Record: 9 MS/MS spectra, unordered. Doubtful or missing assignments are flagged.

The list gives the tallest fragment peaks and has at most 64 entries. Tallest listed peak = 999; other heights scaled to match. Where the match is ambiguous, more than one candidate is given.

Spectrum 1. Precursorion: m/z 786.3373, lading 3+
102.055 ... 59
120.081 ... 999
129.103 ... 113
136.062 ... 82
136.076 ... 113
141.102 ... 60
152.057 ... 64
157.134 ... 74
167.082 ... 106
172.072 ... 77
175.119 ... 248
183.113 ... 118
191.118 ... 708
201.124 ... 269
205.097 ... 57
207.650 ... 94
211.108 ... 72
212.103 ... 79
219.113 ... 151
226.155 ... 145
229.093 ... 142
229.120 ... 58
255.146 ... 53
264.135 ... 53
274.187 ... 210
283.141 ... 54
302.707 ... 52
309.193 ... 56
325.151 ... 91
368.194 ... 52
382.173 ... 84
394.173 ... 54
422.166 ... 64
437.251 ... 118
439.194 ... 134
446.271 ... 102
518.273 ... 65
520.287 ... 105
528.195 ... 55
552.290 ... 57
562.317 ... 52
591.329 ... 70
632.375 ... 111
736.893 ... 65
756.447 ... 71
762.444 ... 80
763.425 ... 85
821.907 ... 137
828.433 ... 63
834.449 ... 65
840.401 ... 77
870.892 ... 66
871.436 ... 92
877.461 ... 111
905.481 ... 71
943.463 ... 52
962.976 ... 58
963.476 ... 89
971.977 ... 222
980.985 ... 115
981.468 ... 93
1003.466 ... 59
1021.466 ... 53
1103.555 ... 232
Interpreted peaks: imm. F at 120.081; a2 at 191.118; y1 at 175.119; y10 at 1103.555; b2 at 219.113; y8 at 877.461; y6 at 632.375; y4 at 446.271; y7 at 763.425; y16-H3PO4^2+ at 870.892; imm. E at 102.055; y10^2+ at 552.290
Proposed sequence: AFGGSVS(ph)S(ph)GSRTPENMSVASLR, very weak, 20%; alternatively AFGGSVSS(ph)GSRT(ph)PENMSVASLR, very weak, 15%; alternatively AFGGSVS(ph)SGSRT(ph)PENMSVASLR, very weak, 15%; alternatively AFGGSVSSGS(ph)RT(ph)PENMSVASLR, very weak, 15%

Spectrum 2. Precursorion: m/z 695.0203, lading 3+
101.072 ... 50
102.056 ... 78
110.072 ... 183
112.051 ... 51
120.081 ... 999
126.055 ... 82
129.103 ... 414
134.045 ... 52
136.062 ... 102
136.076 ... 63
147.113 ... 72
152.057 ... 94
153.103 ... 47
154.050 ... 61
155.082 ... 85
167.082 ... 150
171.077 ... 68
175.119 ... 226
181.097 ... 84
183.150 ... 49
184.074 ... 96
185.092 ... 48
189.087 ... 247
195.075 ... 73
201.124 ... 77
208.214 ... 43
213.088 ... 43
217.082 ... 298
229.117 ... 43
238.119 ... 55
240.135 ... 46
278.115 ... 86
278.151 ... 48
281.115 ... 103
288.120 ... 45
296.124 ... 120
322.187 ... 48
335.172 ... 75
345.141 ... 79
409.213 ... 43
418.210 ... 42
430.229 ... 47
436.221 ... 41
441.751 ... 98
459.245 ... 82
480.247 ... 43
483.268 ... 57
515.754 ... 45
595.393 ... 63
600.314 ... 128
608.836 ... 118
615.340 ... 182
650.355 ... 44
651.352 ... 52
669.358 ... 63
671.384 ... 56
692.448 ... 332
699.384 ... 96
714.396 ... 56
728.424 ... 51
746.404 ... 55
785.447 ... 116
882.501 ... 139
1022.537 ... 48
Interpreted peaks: y6 at 692.448; y1 at 175.119; imm. H at 110.072; b2 at 201.124; y5 at 595.393; imm. Q at 101.072
Proposed sequence: ISPTLAQQTM(ox)S(ph)HPPPLLR, very weak, 30%; alternatively ISPT(ph)LAQQTM(ox)SHPPPLLR, very weak, 10%; alternatively IS(ph)PTLAQQTM(ox)SHPPPLLR, very weak, 10%; alternatively ISPTLAQQT(ph)M(ox)SHPPPLLR, very weak, 10%

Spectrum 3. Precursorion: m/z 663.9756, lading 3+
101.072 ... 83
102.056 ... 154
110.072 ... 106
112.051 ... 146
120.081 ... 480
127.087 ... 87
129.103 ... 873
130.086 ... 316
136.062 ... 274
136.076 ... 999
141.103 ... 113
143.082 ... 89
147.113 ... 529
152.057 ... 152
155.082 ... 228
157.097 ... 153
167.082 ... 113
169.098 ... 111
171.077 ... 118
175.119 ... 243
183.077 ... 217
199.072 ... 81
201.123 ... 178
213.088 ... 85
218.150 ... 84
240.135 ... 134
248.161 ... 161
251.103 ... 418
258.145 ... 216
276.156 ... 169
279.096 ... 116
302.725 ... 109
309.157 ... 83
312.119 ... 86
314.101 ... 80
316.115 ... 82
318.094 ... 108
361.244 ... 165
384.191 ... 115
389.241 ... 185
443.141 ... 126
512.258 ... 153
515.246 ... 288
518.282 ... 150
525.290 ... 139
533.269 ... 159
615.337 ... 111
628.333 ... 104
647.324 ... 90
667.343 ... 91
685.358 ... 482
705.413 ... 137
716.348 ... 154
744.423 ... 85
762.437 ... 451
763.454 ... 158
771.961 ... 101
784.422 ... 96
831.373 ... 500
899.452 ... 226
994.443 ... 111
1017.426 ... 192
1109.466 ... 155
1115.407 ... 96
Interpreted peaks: y1-H2O at 129.103; y1 at 147.113; y8 at 762.437; y1-NH3 at 130.086; b10-H3PO4 at 1017.426; y3 at 361.244; y2 at 248.161; b5-H3PO4 at 512.258; y7 at 705.413; b10 at 1115.407; y13^2+ at 647.324; y8-H2O at 744.423; imm. Q at 101.072
Proposed sequence: GRTS(ph)QSTSDDIGSGSILTK, weak, 40%; alternatively GRT(ph)SQSTSDDIGSGSILTK, very weak, 20%; alternatively GRTSQSTS(ph)DDIGSGSILTK, very weak, 10%; alternatively GRTSQS(ph)TSDDIGSGSILTK, very weak, 10%

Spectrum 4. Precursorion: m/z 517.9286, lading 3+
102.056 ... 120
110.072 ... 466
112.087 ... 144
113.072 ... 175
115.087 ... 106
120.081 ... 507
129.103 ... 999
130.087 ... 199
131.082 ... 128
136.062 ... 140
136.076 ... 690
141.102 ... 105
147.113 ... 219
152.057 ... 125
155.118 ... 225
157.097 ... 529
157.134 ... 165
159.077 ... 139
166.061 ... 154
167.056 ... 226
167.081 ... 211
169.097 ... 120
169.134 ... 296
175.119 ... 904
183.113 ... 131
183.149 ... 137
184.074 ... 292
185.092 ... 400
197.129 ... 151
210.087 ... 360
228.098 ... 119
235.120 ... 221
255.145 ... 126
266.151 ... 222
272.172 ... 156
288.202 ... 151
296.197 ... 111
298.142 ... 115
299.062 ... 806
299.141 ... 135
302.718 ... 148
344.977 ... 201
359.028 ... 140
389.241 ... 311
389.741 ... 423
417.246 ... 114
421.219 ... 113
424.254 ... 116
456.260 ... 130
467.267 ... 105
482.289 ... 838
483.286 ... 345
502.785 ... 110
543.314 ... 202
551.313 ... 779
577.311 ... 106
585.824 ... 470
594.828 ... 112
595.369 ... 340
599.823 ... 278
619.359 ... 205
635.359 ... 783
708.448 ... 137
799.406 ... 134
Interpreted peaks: y1 at 175.119; y12-H3PO4^2+ at 635.359; y10^2+ at 551.313; a2 at 157.097; imm. F at 120.081; y11-H3PO4^2+ at 585.824; b2 at 185.092; b3-H2O at 266.151; b2-H2O at 167.081; y5 at 619.359; imm. R-NH3 at 112.087; y9^2+ at 502.785; y8^2+ at 467.267
Proposed sequence: SPVS(ph)PASARPLSFR, very strong, 98%
Molecular formula: C65H107N20O22P | Theoretical neutral mass: 1550.7606 Da | From protein: LIM domain-containing protein (NCU09812, Q7SDI9) | Species: Neurospora crassa

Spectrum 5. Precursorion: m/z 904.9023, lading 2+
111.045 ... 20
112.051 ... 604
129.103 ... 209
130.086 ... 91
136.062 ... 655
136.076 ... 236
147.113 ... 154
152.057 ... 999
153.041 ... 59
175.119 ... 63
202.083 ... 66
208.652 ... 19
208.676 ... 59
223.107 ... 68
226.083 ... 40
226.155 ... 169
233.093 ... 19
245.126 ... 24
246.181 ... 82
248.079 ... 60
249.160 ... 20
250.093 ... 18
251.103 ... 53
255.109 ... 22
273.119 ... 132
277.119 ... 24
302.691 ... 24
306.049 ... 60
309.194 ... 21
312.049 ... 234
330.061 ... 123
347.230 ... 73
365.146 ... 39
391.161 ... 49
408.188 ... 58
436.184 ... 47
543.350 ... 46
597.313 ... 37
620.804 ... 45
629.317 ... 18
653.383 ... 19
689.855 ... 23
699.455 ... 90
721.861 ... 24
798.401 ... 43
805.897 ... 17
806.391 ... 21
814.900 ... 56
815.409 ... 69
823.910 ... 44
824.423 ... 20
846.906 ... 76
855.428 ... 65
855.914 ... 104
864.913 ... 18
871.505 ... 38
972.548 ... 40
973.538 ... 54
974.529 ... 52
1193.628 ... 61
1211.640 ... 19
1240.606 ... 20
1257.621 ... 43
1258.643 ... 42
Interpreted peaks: imm. Y at 136.076; y1-H2O at 129.103; y1 at 147.113; int(SGGA) at 273.119; prec-H3PO4^2+ at 855.914; y1-NH3 at 130.086; y6 at 699.455; y2 at 246.181; y3 at 347.230; a2 at 223.107; int(SGG) at 202.083; a5 at 408.188; b2 at 251.103; b5 at 436.184; y5 at 543.350; y9 at 972.548; b4 at 365.146; y8 at 871.505; b2-H2O at 233.093
Proposed sequence: YSGGAS(ph)SM(ox)TGDRPVTVK, weak, 50%; alternatively YSGGASS(ph)M(ox)TGDRPVTVK, weak, 45%
From protein: Rho guanyl nucleotide exchange factor (rgf1, Q7SHY5) | Species: Neurospora crassa

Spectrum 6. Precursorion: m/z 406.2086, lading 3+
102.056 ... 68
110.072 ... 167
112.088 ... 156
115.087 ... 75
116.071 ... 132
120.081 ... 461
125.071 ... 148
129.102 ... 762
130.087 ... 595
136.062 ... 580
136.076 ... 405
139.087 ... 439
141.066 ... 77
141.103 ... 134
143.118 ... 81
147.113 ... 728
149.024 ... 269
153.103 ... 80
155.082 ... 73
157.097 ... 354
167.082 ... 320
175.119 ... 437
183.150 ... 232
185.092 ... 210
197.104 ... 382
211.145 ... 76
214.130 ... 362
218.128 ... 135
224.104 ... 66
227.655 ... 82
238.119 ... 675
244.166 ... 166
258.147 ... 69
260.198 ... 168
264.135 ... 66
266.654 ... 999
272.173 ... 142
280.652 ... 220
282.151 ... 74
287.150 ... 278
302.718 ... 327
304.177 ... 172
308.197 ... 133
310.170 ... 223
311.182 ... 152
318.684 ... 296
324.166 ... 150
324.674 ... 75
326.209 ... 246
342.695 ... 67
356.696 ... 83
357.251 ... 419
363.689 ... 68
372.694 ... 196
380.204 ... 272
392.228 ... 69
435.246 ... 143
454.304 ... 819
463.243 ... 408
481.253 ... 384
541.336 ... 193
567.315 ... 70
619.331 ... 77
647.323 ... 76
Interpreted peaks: y4 at 454.304; y1-H2O at 129.102; y1 at 147.113; y1-NH3 at 130.087; y3 at 357.251; b5-H3PO4 at 481.253; b2-NH3 at 197.104; b2 at 214.130; b4-H2O at 380.204; y5 at 541.336; y2 at 260.198; imm. R-NH3 at 112.088; b3 at 311.182; int(PPL) at 308.197; y4^2+ at 227.655
Proposed sequence: GRPST(ph)PSPPLK, weak, 50%; alternatively GRPS(ph)TPSPPLK, weak, 45%
From protein: protein-tyrosine-phosphatase (NCU06252, Q7SB61) | Species: Neurospora crassa

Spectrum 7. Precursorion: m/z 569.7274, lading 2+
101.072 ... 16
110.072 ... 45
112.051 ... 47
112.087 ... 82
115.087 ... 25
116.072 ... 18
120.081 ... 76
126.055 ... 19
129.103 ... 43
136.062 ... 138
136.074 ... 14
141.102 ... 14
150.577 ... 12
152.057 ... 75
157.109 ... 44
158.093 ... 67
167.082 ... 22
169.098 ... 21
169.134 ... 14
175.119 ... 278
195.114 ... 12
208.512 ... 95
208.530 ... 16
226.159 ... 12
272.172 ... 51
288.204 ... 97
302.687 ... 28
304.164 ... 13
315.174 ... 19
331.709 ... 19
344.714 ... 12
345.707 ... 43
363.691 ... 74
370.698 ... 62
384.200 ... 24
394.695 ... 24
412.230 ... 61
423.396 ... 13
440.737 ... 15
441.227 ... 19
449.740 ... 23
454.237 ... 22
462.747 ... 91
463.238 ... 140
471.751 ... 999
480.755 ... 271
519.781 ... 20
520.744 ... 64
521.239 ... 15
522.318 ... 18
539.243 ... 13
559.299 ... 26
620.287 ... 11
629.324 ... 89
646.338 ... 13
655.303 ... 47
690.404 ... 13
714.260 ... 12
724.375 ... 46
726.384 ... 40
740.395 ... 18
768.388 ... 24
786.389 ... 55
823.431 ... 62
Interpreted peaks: y1 at 175.119; y2 at 288.204; imm. R-NH3 at 112.087; y1-NH3 at 158.093; prec-H3PO4^2+ at 520.744; y1-H2O at 157.109; y5-H3PO4 at 559.299; b4-H3PO4 at 384.200; y6-H3PO4 at 646.338
Proposed sequence: RT(ph)GSMGT(ph)LR, moderate, 75%; alternatively RTGS(ph)MGT(ph)LR, very weak, 10%
From protein: Multidrug resistance-associated protein 1 (NCU09012, Q7S0S1) | Species: Neurospora crassa

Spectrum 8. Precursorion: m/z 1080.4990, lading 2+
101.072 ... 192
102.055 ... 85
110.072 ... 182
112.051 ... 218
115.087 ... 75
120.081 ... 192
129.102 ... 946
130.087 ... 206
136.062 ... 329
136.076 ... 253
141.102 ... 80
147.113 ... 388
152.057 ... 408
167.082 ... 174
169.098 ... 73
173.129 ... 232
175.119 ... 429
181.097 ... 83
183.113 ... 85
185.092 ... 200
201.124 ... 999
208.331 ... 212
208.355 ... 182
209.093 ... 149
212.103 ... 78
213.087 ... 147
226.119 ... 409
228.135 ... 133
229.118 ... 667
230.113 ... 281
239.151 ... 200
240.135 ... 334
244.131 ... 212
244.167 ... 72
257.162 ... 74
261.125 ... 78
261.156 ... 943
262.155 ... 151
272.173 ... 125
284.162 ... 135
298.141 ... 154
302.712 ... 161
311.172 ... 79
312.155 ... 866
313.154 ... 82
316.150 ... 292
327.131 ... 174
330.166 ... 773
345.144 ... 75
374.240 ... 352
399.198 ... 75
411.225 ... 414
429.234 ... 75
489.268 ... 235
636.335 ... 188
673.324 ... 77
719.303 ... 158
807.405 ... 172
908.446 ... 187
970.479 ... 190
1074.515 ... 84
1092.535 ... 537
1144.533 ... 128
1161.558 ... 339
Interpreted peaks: a2 at 201.124; y1-H2O at 129.102; y2 at 261.156; b3-H2O at 312.155; b3 at 330.166; b2 at 229.118; y10 at 1092.535; b4-H2O at 411.225; y1 at 147.113; y3 at 374.240; y11-H3PO4 at 1161.558; int(TVD) at 316.150; int(TQ) at 230.113; y4 at 489.268; y2-NH3 at 244.131; y1-NH3 at 130.087; int(PS) at 185.092; imm. F at 120.081; imm. Q at 101.072; b9-H3PO4 at 970.479; y5 at 636.335; y8 at 908.446; int(PS-H2O) at 167.082; y7 at 807.405; int(TVD-H2O) at 298.141; int(IN) at 228.135; y10-H2O at 1074.515; int(TQ-H2O) at 212.103; b4 at 429.234; int(QK) at 257.162
Proposed sequence: DLTVDTQKS(ph)PSTGNFDINK, very strong, 99%
Molecular formula: C88H143N24O37P | Theoretical neutral mass: 2158.9784 Da | From protein: Transcription factor BYE1 (NCU05943, Q7S2D5) | Species: Neurospora crassa

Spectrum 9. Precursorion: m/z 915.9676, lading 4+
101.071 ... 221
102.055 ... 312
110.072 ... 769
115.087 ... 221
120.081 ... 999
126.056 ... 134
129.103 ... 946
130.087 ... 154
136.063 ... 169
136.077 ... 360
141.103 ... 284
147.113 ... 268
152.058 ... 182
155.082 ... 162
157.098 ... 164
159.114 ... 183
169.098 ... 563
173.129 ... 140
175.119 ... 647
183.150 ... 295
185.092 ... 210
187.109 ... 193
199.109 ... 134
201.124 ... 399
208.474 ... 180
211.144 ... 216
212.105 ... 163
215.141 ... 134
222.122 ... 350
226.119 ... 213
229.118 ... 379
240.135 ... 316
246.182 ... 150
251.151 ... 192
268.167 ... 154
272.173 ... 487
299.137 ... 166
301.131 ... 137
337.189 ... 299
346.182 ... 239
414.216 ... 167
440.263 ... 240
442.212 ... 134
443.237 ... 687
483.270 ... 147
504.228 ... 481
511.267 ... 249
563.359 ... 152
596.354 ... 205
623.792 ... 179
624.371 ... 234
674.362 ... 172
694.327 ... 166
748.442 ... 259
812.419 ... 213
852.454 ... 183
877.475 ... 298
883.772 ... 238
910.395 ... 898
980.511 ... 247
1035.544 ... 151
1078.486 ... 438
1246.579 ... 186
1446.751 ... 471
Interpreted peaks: imm. F at 120.081; y1-H2O at 129.103; b8 at 910.395; imm. H at 110.072; b2-NH3 at 169.098; b9^2+ at 504.228; y13 at 1446.751; b10 at 1078.486; int(EV-CO) at 201.124; int(EV) at 229.118; imm. Y at 136.077; imm. E at 102.055; y8 at 877.475; int(PI-CO) at 183.150; y1 at 147.113; y7 at 748.442; int(PIYH) at 511.267; b10-H3PO4 at 980.511; imm. Q at 101.071; int(PI) at 211.144; b8-H3PO4 at 812.419; int(VS) at 187.109; int(HL) at 251.151; b12-H2O at 1246.579; int(VS-CO) at 159.114; b12-H2O^2+ at 623.792; int(IYH) at 414.216; b6 at 694.327; int(PAV) at 268.167; y1-NH3 at 130.087; y5 at 563.359; y18^2+ at 1035.544; y2 at 246.182; int(YH) at 301.131; int(IT) at 215.141
Proposed sequence: KGS(ph)EVITDPAVSVVEPIYHLPEETIEGQFGLVK, strong, 85%; alternatively KGSEVIT(ph)DPAVSVVEPIYHLPEETIEGQFGLVK, very weak, 5%
Molecular formula: C163H259N38O55P | Theoretical neutral mass: 3659.8376 Da | From protein: WD repeat containing protein 48 (NCU01569, Q1K4X0) | Species: Neurospora crassa

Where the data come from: The specimen is from Neurospora crassa. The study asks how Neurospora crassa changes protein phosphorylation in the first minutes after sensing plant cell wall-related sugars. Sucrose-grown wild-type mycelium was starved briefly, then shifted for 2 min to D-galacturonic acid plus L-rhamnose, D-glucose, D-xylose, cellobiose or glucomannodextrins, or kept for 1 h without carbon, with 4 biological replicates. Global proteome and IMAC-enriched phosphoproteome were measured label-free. The peptides come from proteins digested with trypsin. The instrument in this experiment was Q Exactive.